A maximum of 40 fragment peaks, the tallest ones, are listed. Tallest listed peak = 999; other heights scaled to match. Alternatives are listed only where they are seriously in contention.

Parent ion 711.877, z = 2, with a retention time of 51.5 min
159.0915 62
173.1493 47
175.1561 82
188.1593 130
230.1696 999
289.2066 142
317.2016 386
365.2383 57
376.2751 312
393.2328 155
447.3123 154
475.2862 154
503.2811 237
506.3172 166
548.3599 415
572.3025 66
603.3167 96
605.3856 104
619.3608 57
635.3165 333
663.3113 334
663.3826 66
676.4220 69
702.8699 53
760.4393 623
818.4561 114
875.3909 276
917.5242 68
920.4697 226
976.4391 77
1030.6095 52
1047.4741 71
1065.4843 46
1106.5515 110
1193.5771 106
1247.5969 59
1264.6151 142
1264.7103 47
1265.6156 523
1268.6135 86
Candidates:
* (+229.16)-SWC(+57.02)PDTAK(+229.16) (prob. 99%)
Calculated monoisotopic mass: 1421.7379 Da
Share of listed intensity explained: 69%
Bond coverage: 7 of 7
Taxon: Drosophila melanogaster
Measured neutral mass: 1421.739 Da
Cleavage: one end was not made by the enzyme
Stretches of unproven order: none
Peak annotations: [(159.0915, "imm(W)"), (230.1696, "cleaved tag"), (289.2066, "a1"), (317.2016, "b1"), (376.2751, "y1"), (447.3123, "y2"), (475.2862, "a2"), (503.2811, "b2"), (548.3599, "y3"), (635.3165, "a3"), (663.3113, "b3"), (663.3826, "y4"), (702.8699, "p-H2O^2"), (760.4393, "y5"), (875.3909, "b5"), (920.4697, "y6"), (976.4391, "b6"), (1047.4741, "b7"), (1106.5515, "y7")]

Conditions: The sample was sourced from Drosophila melanogaster. Sample details: material: embryos; time: 18-24 h after egg laying; extract: anti-HA immunoprecipitation; mixed conditions: BRWD3-HA IP and Oregon-R control IP, 3 replicates each. The proteins had been digested by trypsin. Acquisition details: instrument Orbitrap Fusion, fragmentation HCD.